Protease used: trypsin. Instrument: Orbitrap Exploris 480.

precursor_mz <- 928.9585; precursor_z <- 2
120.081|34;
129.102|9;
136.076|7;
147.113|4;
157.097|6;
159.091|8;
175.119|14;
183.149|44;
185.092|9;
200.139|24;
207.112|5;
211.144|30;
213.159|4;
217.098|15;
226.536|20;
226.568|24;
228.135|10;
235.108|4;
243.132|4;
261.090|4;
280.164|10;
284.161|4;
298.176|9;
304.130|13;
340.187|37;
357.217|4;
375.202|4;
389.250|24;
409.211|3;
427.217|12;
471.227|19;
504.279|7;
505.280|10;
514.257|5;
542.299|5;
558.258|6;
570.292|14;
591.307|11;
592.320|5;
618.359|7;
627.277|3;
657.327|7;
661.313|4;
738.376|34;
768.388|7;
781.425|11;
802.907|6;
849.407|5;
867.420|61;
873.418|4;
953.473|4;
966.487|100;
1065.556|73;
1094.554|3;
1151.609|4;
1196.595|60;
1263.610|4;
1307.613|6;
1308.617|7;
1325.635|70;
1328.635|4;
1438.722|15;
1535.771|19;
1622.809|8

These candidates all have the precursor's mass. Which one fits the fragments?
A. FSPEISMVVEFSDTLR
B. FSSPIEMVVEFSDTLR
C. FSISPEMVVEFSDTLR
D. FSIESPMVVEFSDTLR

The answer is FSSPIEMVVEFSDTLR, option B.

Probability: 99%
Annotation: [(966.487, "y8"), (1065.556, "y9"), (1325.635, "y11"), (867.420, "y7"), (1196.595, "y10"), (183.149, "internal-PI-CO"), (340.187, "internal-PIE"), (120.081, "F immonium"), (738.376, "y6"), (211.144, "internal-PI"), (389.250, "y3"), (471.227, "internal-PIEM"), (1535.771, "y13"), (217.098, "b2-H2O"), (1438.722, "y12"), (570.292, "internal-PIEMV"), (175.119, "y1"), (304.130, "b3-H2O"), (427.217, "internal-SPIE"), (591.307, "y5"), (280.164, "internal-SPI-H2O"), (298.176, "internal-SPI"), (185.092, "internal-SP"), (1622.809, "y14"), (504.279, "y4"), (1308.617, "y11-NH3"), (768.388, "y13^2"), (802.907, "y14-H2O^2"), (157.097, "internal-SP-CO"), (1307.613, "y11-H2O"), (207.112, "a2"), (849.407, "y7-H2O"), (261.090, "internal-EM"), (235.108, "b2"), (873.418, "b8-H2O"), (243.132, "internal-IE"), (661.313, "b6")]